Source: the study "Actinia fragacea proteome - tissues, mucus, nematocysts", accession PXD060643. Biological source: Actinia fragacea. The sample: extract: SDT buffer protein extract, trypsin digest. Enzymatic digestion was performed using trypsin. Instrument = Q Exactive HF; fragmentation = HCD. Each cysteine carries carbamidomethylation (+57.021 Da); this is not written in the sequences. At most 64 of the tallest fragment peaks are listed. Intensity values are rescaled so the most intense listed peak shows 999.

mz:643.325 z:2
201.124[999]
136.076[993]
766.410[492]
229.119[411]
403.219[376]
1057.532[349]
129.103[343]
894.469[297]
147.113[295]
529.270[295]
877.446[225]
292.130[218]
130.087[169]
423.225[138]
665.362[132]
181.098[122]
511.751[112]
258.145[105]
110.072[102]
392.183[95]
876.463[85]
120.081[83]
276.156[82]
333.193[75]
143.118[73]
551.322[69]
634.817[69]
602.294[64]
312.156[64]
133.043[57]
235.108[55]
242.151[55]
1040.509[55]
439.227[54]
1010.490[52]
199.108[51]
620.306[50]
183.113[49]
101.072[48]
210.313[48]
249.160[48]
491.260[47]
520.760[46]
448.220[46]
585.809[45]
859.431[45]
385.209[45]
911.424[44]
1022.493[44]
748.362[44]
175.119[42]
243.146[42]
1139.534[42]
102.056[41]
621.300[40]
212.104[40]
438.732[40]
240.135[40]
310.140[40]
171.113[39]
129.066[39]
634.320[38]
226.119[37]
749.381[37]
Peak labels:
- 147.113: y1 +K
- 276.156: y2 +E
- 423.225: y3 +F
- 551.322: y4 +K
- 665.362: y5 +N
- 766.410: y6 +T
- 894.469: y7 +Q
- 1057.532: y8 +Y
- 529.270: y8²⁺
- 585.809: y9²⁺ +L
- 229.119: b2 +DL
- 392.183: b3 +Y
- 1010.490: b8
- 1139.534: b9 +E
- 129.103: y1-H2O
- 130.087: y1-NH3
- 258.145: y2-H2O
- 749.381: y6-NH3
- 876.463: y7-H2O
- 877.446: y7-NH3
- 438.732: y7-H2O²⁺
- 439.227: y7-NH3²⁺
- 1040.509: y8-NH3
- 520.760: y8-NH3²⁺
- 201.124: a2
- 634.320: p-H2O²⁺
- 634.817: p-NH3²⁺
- 243.146: internal-NK
- 292.130: internal-YQ
- 491.260: internal-TNKF
- 101.072: immonium Q
- 102.056: immonium E
- 120.081: immonium F
- 136.076: immonium Y
Top candidate: DLYQTNKFEK (99%)
Formula: C58H88N14O19 | From protein: ZP domain-containing protein-like (LOC116286477, A0A6P8H8V9) | Protein positions: 178-187 | Neutral mass: 1284.635 Da | Residues whose order the peaks leave open: none